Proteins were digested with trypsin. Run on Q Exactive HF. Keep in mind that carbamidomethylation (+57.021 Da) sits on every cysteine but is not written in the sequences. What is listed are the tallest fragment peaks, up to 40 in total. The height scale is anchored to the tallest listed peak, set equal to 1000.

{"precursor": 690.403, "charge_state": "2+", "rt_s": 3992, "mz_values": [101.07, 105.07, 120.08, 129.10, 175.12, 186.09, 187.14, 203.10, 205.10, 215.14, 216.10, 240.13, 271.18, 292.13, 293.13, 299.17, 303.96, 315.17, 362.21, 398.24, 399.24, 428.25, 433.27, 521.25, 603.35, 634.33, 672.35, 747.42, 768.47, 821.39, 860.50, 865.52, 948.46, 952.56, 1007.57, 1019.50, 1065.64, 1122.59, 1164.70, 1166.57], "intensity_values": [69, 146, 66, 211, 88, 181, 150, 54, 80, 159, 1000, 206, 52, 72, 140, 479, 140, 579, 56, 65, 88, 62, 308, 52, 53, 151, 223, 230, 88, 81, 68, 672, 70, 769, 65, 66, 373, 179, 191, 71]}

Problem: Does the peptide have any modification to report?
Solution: No, there is none to report.

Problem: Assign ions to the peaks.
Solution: 175.12 y1+, 768.47 y7+, 865.52 y8+, 433.27 y8++, 952.56 y9+, 1065.64 y10+, 1164.70 y11+, 216.10 b2+, 315.17 b3+, 428.25 b4+, 271.18 y2-NH3+, 101.07 imm. Q

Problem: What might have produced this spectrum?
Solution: SQVISPPLAQAIR
Est. probability: 99%
Probably co-isolated: TLFATEDSLEVR/2 at m/z 690.85, with 215.14 b2+, 362.21 b3+, 603.35 y5+, 948.46 y8+, 1019.50 y9+, 1166.57 y10+